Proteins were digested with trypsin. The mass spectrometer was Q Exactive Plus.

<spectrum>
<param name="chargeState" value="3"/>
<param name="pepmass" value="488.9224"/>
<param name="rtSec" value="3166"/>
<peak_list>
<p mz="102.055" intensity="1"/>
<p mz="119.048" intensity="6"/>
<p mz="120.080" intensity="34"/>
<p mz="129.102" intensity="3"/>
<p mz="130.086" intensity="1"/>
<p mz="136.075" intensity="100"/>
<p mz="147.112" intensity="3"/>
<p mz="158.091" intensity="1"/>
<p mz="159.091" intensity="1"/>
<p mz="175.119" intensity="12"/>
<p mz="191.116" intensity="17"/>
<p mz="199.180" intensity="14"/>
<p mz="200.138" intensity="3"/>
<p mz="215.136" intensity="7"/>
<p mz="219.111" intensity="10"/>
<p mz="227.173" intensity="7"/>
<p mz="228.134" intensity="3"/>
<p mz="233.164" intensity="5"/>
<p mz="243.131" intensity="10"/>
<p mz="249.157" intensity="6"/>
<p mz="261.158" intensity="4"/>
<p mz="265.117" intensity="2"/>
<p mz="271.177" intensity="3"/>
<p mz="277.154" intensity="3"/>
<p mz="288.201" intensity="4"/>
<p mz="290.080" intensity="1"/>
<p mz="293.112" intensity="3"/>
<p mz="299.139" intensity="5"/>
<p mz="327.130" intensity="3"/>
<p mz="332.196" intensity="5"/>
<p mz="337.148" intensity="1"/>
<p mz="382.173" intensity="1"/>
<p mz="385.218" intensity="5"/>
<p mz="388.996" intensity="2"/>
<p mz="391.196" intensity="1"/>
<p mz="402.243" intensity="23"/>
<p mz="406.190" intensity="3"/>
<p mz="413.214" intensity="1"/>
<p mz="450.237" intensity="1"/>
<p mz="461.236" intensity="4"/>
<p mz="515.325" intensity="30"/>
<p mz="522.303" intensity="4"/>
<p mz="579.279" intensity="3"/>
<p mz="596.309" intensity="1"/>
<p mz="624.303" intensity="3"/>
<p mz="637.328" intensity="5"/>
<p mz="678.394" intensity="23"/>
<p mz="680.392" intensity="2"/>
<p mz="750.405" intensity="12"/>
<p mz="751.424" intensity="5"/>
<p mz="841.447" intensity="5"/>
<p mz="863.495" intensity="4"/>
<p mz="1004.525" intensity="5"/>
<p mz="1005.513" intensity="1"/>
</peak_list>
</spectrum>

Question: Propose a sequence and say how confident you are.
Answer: {"AFLEYYYLNLR": 0.99}

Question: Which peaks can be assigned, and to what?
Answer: {"y1": 175.119, "y2": 288.201, "y3": 402.243, "y4": 515.325, "y5": 678.394, "y6": 841.447, "y7": 1004.525, "b2": 219.111, "b3": 332.196, "b4": 461.236, "b5": 624.303, "y1-NH3": 158.091, "y2-NH3": 271.177, "y3-NH3": 385.218, "a2": 191.116, "int LN-CO": 200.138, "int LE-CO": 215.136, "int LN": 228.134, "int FL-CO": 233.164, "int LE": 243.131, "int YL-CO": 249.157, "int FL": 261.158, "int EY-CO": 265.117, "int YL": 277.154, "int EY": 293.112, "int YY-CO": 299.139, "int YY": 327.130, "int YLN": 391.196, "immonium E": 102.055, "immonium F": 120.080, "immonium Y": 136.075}

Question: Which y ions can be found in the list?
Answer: y1, y2, y3, y4, y5, y6 and y7.